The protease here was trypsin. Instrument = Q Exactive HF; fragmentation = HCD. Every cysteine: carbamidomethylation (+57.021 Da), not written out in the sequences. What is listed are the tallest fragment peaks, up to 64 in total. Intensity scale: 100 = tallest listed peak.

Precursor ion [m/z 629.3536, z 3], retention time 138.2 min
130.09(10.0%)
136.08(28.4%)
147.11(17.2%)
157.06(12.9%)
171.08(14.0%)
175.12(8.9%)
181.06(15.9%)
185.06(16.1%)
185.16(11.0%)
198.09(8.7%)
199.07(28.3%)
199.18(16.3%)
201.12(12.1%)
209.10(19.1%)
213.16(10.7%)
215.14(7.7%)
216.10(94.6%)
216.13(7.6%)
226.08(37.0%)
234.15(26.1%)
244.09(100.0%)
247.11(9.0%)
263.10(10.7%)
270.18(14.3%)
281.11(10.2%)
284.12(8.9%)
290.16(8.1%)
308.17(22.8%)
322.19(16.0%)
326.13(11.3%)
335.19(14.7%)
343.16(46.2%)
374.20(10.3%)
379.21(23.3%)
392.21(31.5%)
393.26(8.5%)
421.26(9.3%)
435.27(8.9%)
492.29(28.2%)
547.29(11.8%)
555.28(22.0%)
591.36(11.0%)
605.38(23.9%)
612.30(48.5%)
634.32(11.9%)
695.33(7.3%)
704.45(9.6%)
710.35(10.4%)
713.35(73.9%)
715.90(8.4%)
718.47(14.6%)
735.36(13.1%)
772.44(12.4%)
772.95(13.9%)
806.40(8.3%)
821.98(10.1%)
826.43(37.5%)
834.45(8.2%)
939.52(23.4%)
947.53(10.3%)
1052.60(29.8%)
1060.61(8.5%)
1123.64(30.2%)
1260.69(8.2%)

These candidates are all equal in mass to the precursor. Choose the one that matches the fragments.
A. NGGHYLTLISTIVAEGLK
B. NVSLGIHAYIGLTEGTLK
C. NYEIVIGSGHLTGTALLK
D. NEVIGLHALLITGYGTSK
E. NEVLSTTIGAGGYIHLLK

D (NEVIGLHALLITGYGTSK).

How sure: 0.99
Annotated peaks: 130.09 = y1-NH3, 136.08 = immonium Y, 147.11 = y1, 185.16 = int VI-CO, 209.10 = int HA, 213.16 = int VI, 215.14 = int IT, 216.10 = a2, 216.13 = y2-H2O, 226.08 = b2-H2O, 234.15 = y2, 244.09 = b2, 270.18 = int VIG, 308.17 = int GLH, 322.19 = int LHA, 326.13 = b3-NH3, 335.19 = y3, 343.16 = b3, 374.20 = y4-H2O, 379.21 = int GLHA, 392.21 = y4, 421.26 = int IGLH, 435.27 = int LHAL, 555.28 = y5, 612.30 = y6, 695.33 = y7-H2O, 713.35 = y7, 715.90 = y14 2+, 772.44 = y15 2+, 772.95 = y15 2+ isotope, 821.98 = y16 2+, 826.43 = y8, 834.45 = b8, 939.52 = y9, 947.53 = b9, 1052.60 = y10, 1060.61 = b10, 1123.64 = y11, 1260.69 = y12